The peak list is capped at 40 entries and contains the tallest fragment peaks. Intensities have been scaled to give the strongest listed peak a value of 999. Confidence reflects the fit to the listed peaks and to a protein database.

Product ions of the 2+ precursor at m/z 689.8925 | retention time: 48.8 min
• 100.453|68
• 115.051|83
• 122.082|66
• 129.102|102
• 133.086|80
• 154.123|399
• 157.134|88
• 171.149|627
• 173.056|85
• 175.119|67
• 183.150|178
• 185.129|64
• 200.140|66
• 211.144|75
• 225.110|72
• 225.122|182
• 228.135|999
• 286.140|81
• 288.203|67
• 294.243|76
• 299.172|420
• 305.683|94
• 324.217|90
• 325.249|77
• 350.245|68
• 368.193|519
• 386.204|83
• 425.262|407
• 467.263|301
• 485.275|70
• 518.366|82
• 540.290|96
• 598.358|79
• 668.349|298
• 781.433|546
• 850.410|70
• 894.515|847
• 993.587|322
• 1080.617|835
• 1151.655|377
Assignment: [+43.0058]-ALASVLLQDHIR
Posterior probability: 85%
Mods: carbamylation on the N-terminus
Molecular formula: C60H103N19O18
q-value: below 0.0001
Observed mass: 1377.770 Da
Residues the ladder does not order: none
Assignments: 175.119 (y1), 288.203 (y2), 425.262 (y3), 540.290 (y4), 668.349 (y5), 781.433 (y6), 894.515 (y7), 993.587 (y8), 1080.617 (y9), 1151.655 (y10), 115.051 (b1), 228.135 (b2), 299.172 (b3), 386.204 (b4), 485.275 (b5), 598.358 (b6), 368.193 (b4-H2O), 467.263 (b5-H2O), 200.140 (a2), 157.134 (internal LA-CO), 185.129 (internal LA)

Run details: The biological material was derived from Mus musculus. The sample: strain: NIH3T3; material: cell lysate; extract: biotinylated 20(S)-hydroxycholesterol probe pulldown. Digestion of the proteins employed trypsin. Fragmentation mode: HCD.